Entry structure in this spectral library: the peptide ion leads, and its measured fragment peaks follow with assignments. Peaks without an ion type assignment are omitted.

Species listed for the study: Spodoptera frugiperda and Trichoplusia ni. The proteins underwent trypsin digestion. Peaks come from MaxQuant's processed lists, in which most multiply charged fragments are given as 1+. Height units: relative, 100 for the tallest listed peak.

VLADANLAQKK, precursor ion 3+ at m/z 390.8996
129.102 30 y1-H2O+
130.086 10 y1-NH3+
147.113 20 y1+
157.134 28 internal-LA-CO
159.077 32 internal-AD-CO
185.129 19 internal-LA
185.165 100 a2+
186.088 15 internal-AN
187.072 48 internal-AD
200.104 9 internal-AQ
213.160 21 b2+
228.135 8 internal-NL
257.162 10 internal-QK
257.198 8 y2-H2O+
258.109 12 internal-ADA
275.208 32 y2+
299.171 12 internal-ANL
300.154 19 internal-LAD
301.114 16 internal-DAN
372.150 9 internal-ADAN
385.256 12 y3-H2O+
386.242 13 y3-NH3+
403.267 20 y3+
474.304 81 y4+
587.389 47 y5+
684.407 22 y6-NH3+
701.431 65 y6+
755.444 24 y7-NH3+
772.470 92 y7+
870.470 20 y8-NH3+
887.495 94 y8+
958.533 80 y9+
Match confidence: 0.99

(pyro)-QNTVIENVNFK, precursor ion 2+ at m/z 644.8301
129.102 4 y1-H2O+
147.113 5 y1+
214.118 4 internal-NV
226.083 6 b2+
243.135 5 internal-IE
244.093 3 internal-EN
294.183 10 y2+
299.134 10 a3+
309.119 21 b3-H2O+
327.130 45 b3+
357.177 9 internal-IEN
391.201 7 y3-NH3+
398.204 30 a4+
408.185 12 b4-H2O+
408.227 16 y3+
426.199 31 b4+
456.242 4 internal-VIEN
507.294 9 y4+
539.281 5 b5+
621.336 25 y5+
732.369 8 y6-H2O+
733.358 5 y6-NH3+
750.379 71 y6+
845.448 3 y7-H2O+
846.438 6 y7-NH3+
863.463 100 y7+
Match confidence: 0.99

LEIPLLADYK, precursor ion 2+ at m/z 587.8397
129.102 2 y1-H2O+
136.076 3 imm Y
147.113 3 y1+
157.134 2 internal-LA-CO
183.149 5 internal-IP-CO
185.128 2 internal-LA
211.143 6 internal-IP
215.140 27 a2+
243.134 63 b2+
310.178 10 y2+
324.227 5 internal-IPL
425.202 2 y3+
496.241 7 y4+
510.292 15 internal-PLLAD
609.323 12 y5+
673.358 3 internal-PLLADY
722.411 6 y6+
819.463 100 y7+
932.546 13 y8+
Match confidence: 0.99

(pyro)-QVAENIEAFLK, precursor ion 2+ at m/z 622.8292
120.081 9 imm F
129.102 6 y1-H2O+
147.113 38 y1+
173.093 12 internal-AE-CO
183.113 32 a2+
201.088 72 internal-AE
211.109 10 b2+
244.095 12 internal-EN
260.198 34 y2+
282.147 29 b3+
315.130 36 internal-AEN
407.264 31 y3+
411.186 14 b4+
428.214 14 internal-AENI
478.303 56 y4+
589.333 9 y5-H2O+
607.344 100 y5+
638.319 11 b6+
720.428 72 y6+
834.473 100 y7+
945.521 28 y8-H2O+
946.500 16 y8-NH3+
963.523 27 y8+
Match confidence: 0.99

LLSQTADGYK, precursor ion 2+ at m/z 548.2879
130.086 1 y1-NH3+
147.113 4 y1+
199.181 49 a2+
216.098 4 internal-SQ
227.176 13 b2+
314.206 1 b3+
317.146 1 internal-SQT
367.198 15 y3+
426.199 4 y8-H2O++
482.223 2 y4+
482.742 1 y9-H2O++
553.265 7 y5+
654.309 21 y6+
765.341 6 y7-NH3+
782.371 5 y7+
851.394 6 y8-H2O+
869.401 100 y8+
964.475 1 y9-H2O+
982.481 19 y9+
Match confidence: 0.99

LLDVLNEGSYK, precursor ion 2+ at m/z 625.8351
129.102 6 y1-H2O+
136.076 5 imm Y
147.113 2 y1+
187.108 6 internal-DV-CO
199.181 57 a2+
215.102 2 internal-DV
227.175 16 b2+
229.118 2 internal-LD
310.177 2 y2+
328.188 7 internal-LDV
342.202 25 b3+
397.208 3 y3+
413.277 3 a4+
441.268 2 b4+
454.231 11 y4+
565.257 2 y5-H2O+
583.273 8 y5+
680.287 2 y6-NH3+
697.316 29 y6+
810.400 44 y7+
909.474 26 y8+
1006.480 3 y9-H2O+
1024.495 100 y9+
1137.586 9 y10+
Match confidence: 0.99